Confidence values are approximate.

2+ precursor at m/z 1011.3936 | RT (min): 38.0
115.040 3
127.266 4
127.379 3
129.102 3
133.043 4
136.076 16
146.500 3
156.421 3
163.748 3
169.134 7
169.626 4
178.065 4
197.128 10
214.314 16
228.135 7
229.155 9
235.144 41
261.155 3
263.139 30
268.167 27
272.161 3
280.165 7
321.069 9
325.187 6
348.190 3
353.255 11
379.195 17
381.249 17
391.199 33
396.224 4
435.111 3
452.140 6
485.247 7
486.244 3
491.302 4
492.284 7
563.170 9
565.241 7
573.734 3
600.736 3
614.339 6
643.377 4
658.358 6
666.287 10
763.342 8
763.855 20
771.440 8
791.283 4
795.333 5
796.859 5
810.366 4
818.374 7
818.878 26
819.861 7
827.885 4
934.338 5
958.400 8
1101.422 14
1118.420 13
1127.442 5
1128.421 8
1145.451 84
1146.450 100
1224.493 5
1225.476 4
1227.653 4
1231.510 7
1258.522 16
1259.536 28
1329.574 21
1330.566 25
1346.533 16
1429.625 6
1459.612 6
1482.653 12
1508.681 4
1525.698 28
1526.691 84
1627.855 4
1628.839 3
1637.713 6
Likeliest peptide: C[Carbamidomethyl]C[Carbamidomethyl]NQLDIC[Carbamidomethyl]YETC[Carbamidomethyl]GSNK (0.90)
Calculated monoisotopic mass: 2020.7747 Da
Intensity explained: 13%
Cleavages seen: 12 of 15
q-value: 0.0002
Protein match: Group XIIB secretory phospholipase A2-like protein (pla2g12b, F1R147)
Residues: 152-167
Residues whose order the peaks leave open: C12-G13, N15-K16
Labelled peaks: y_2 (261.16), y_3 (348.19), y_5 (565.24), y_6 (666.29), y_7 (795.33), y_8 (958.40), y_9 (1118.42), y_10 (1231.51), y_11 (1346.53), y_12 (1459.61), b_2 (321.07), b_3 (435.11), b_4 (563.17), b_6 (791.28), y_1-H2O (129.10), a_1 (133.04), imm(Y) (136.08)

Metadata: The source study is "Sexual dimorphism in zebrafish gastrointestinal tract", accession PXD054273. This sample is of Danio rerio origin. Experimental condition: material: gastrointestinal tract. The sample was digested using trypsin. Instrument: Q Exactive HF (fragmentation by HCD).